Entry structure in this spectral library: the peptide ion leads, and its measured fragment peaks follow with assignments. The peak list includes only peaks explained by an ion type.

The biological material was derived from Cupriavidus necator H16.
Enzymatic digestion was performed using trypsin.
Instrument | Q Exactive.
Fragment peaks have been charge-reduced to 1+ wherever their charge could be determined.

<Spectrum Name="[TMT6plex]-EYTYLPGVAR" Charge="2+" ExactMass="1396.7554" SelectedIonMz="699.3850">
<mz>102.056 112.088 136.077 157.110 158.093 175.120 228.136 229.131 230.172 246.158 254.151 325.189 331.220 359.215 482.275 494.284 499.301 522.279 605.318 612.386 623.327 758.396 768.379 775.448 786.390 871.480 876.496 899.475 1039.561 1053.546 1397.761</mz>
<ab>2.3 7.8 20.7 1.6 9.0 42.6 2.1 4.2 56.2 3.4 10.7 5.0 11.9 21.1 12.1 2.9 13.2 9.2 2.7 3.4 16.1 5.1 3.9 5.8 26.9 4.1 8.3 22.4 17.1 6.3 100.0</ab>
<annotation>"imm. E" "imm. R-NH3" "imm. Y" "y(1)-H2O" "y(1)-NH3" "y(1)" "internal GVA" "y(2)-NH3" "whole tag" "y(2)" "internal PGV" "internal PGVA" "a(1)" "b(1)" "y(5)-NH3" "a(2)" "y(5)" "b(2)" "b(3)-H2O" "y(6)" "b(3)" "a(4)" "b(4)-H2O" "y(7)" "b(4)" "a(5)" "y(8)" "b(5)" "y(9)" "b(7)" "parent"</annotation>
</Spectrum>
Confidence: confident